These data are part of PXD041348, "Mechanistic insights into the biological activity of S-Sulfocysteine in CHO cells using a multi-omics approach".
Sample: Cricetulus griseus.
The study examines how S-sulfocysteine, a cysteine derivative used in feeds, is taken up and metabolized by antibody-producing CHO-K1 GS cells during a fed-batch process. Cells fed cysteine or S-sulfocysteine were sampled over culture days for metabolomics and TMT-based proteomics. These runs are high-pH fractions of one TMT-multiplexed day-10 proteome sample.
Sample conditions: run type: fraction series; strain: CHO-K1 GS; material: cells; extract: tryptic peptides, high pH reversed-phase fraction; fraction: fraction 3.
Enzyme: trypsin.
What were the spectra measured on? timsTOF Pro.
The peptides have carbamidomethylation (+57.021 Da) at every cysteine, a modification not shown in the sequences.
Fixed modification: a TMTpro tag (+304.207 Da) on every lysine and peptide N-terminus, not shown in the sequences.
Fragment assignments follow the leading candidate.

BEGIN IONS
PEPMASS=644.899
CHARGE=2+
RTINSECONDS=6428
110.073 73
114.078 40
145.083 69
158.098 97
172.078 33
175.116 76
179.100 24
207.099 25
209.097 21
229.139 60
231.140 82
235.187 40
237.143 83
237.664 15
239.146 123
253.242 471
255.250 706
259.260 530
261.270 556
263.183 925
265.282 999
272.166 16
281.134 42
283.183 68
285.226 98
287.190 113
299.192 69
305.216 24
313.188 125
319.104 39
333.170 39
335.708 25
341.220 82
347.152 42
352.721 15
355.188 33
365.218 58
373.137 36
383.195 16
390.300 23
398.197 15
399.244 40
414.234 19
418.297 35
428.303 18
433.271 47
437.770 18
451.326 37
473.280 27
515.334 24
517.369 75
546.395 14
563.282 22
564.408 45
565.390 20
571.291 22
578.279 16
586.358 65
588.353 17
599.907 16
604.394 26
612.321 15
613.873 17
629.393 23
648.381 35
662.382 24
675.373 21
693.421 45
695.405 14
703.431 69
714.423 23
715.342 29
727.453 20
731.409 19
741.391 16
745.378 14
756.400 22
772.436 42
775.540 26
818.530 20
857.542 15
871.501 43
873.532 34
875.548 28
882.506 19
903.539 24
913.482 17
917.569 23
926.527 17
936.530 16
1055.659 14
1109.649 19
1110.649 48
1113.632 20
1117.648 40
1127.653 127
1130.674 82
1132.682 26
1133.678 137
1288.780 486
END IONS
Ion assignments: 175.116 y(1) +R | 473.280 y(5) | 237.143 y(5)^2 | 586.358 y(6) +L | 772.436 y(8) +GE | 871.501 y(9) +V | 418.297 b(1) +L | 517.369 b(2) +V | 703.431 b(4) +GE | 873.532 b(6) +LG | 390.300 a(1) | 546.395 a(3) | 1288.780 p
Peptide matches:
* LVGELGAAVR (0.40)